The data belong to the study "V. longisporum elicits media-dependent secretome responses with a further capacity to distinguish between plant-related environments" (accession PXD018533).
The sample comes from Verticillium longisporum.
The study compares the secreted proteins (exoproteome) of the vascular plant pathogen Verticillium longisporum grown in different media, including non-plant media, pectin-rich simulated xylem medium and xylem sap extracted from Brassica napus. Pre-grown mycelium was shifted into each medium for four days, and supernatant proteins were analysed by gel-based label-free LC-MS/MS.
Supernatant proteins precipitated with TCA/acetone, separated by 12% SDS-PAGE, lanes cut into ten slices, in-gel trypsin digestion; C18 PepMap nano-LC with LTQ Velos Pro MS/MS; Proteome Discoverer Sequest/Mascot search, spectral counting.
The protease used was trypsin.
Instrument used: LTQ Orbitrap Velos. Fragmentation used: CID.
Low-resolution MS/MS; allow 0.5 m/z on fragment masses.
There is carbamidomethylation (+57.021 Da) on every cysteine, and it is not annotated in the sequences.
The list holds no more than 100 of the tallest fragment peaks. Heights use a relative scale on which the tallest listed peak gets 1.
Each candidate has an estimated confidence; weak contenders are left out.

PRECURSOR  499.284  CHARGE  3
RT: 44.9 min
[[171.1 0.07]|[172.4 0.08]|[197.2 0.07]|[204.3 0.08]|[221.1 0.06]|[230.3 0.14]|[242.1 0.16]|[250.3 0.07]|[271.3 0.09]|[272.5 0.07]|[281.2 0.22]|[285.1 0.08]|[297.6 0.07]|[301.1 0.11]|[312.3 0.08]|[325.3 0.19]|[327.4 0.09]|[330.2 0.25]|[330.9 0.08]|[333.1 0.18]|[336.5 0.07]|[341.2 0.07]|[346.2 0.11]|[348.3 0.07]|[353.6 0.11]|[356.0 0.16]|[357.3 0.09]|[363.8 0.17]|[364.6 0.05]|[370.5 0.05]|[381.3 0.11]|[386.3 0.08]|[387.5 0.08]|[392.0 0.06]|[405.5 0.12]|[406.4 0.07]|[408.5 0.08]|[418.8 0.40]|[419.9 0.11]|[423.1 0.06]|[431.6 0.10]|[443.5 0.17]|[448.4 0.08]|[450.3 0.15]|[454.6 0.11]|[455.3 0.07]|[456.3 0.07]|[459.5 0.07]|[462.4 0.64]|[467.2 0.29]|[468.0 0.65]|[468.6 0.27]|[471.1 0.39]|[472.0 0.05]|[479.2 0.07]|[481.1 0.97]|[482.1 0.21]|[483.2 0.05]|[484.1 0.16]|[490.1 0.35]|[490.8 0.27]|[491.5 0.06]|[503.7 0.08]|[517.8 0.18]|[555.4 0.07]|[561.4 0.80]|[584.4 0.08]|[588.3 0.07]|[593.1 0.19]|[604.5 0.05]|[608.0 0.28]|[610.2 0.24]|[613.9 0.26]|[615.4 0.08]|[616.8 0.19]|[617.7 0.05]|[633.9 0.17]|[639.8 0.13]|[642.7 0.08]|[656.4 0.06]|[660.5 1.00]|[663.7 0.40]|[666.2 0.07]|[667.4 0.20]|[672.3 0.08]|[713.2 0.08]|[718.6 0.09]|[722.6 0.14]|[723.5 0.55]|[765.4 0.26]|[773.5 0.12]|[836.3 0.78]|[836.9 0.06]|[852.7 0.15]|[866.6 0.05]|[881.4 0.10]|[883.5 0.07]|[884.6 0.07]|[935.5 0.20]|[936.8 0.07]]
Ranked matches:
1. VAVPNELLVVEEGK (prob. 99%)
Molecular formula: C67H114N16O22
Theoretical neutral mass: 1494.8294 Da
Share of listed intensity explained: 45%
Annotation: 171.1 b(2), 242.1 a(3), 281.2 y(5)²⁺, 333.1 y(3), 387.5 y(7)²⁺, 418.8 b(8)²⁺, 462.4 y(4), 468.6 b(9)²⁺, 481.1 b(5), 482.1 b(5)+i, 517.8 b(10)²⁺, 561.4 y(5), 610.2 b(6), 613.9 y(11)²⁺, 660.5 y(6), 663.7 y(12)²⁺, 723.5 b(7), 773.5 y(7), 836.3 b(8), 935.5 b(9)